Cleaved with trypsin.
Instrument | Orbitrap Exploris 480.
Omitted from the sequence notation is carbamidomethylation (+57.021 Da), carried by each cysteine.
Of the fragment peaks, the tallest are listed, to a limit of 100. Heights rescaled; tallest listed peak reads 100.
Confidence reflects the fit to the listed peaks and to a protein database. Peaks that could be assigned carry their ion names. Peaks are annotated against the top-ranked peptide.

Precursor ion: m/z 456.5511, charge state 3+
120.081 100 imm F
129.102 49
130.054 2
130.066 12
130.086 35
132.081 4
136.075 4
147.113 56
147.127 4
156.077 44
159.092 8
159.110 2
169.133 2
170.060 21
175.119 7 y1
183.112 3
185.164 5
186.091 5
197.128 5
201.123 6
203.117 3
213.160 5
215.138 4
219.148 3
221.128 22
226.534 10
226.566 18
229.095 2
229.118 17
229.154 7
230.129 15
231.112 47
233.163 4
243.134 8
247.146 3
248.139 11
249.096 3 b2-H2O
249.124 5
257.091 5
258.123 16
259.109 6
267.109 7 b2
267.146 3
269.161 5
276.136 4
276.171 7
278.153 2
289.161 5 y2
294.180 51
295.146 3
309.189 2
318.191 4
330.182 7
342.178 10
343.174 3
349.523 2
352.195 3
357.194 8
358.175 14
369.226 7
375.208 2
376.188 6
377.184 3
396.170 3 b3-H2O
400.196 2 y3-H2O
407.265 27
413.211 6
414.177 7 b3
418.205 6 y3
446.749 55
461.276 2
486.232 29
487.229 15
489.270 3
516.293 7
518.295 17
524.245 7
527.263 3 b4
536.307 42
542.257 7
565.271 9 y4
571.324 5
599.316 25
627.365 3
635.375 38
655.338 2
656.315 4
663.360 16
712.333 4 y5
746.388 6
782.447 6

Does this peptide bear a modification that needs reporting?
No, nothing to report.

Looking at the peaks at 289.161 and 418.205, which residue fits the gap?
The observed gap, 129.044, agrees with the residue mass of glutamate (E), 129.043.

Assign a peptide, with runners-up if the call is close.
EHFIEFFENR - 99%
Probable second peptide in the scan: QFVELFK (2+, m/z 455.76): y1 147.113, b2 276.136, y2 294.180, y3 407.265, y4 536.307, y5 635.375, y6 782.447